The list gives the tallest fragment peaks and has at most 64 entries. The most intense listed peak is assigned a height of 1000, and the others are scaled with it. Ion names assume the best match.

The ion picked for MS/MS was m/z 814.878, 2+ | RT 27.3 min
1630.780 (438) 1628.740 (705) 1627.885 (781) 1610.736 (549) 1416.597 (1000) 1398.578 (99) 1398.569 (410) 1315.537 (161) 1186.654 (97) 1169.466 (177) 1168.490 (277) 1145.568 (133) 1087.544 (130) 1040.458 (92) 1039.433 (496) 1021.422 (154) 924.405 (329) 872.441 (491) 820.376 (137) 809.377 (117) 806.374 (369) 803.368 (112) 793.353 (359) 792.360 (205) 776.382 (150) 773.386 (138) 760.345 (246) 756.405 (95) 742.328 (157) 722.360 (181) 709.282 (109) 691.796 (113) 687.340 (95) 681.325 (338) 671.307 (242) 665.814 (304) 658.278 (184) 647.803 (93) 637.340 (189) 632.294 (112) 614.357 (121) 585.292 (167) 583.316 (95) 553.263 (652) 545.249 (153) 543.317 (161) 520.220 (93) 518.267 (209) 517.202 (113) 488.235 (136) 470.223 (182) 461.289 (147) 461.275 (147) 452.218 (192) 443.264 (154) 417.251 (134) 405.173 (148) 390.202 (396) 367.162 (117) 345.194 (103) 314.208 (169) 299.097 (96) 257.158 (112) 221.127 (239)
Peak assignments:
ion	m/z
y3+ +DQK	390.202
y4+ +Y	553.263
y6+ +GA	681.325
y7+ +Q	809.377
y8+ +D	924.405
y9+ +D	1039.433
y9++	520.220
y10+ +E	1168.490
y11+ +F	1315.537
y11++	658.278
y12+ +T	1416.597
b3+ +LVT	314.208
b4+ +F	461.275
b7+ +EDD	820.376
y7-NH3+	792.360
y9-H2O+	1021.422
y12-H2O+	1398.578
b4-H2O+	443.264
b6-H2O+	687.340
parent-NH3++	806.374
parent+	1628.740
Likeliest peptide: LVTFEDDQGAYDQK (confidence 0.99)
Calculated monoisotopic mass: 1627.7366 Da
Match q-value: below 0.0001
Protein match: Argininosuccinate synthase (argG, Q57FU2)
Residues: 371-384
Observed mass: 1627.741 Da

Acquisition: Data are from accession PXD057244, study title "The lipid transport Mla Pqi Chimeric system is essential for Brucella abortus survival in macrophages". The sample analysed here came from Brucella abortus. Sample details: material: cell lysate; extract: Strep-tag affinity pull-down of MpcA (MagStrep XT beads). Enzymatic digestion was performed using trypsin. Instrument: timsTOF Pro.